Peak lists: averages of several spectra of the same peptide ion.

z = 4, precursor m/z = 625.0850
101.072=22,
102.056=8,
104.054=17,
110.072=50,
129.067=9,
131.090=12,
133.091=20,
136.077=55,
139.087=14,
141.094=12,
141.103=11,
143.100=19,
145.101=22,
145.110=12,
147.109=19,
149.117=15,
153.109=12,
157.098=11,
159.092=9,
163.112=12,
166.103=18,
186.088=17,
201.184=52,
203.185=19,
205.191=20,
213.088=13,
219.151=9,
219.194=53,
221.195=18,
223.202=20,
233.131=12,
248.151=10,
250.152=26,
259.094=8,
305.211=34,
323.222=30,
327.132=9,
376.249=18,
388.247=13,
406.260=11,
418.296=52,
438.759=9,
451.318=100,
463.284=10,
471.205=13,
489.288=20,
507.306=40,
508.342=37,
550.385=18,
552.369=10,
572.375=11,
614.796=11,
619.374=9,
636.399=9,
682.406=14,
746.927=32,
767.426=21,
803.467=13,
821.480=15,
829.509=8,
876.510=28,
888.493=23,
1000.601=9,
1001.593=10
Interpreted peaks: imm. Q (101.072) | imm. Y (136.077) | cleaved tag (305.211) | b1 (406.260) | y1 (451.318) | b2 (507.306) | y2 (508.342) | y3-NH3 (619.374) | y3 (636.399) | b4 (767.426) | y5 (821.480)
Matches:
* [iTRAQ8plex]-TTPYYDNSALFVGQQGK[iTRAQ8plex] - fairly confident
Modifications: an iTRAQ 8-plex tag on the N-terminus and an iTRAQ 8-plex tag on K17 | Elemental formula: C99[13C]14H173N27[15N]2O34 | Explained intensity: 27% | Cleavages seen: 7 of 16 | Protein match: Putative ABC transporter arginine-binding protein 2 (artI, P30859) | Organism: Escherichia coli

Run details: Organism(s): Escherichia coli. Fragmentation mode: HCD.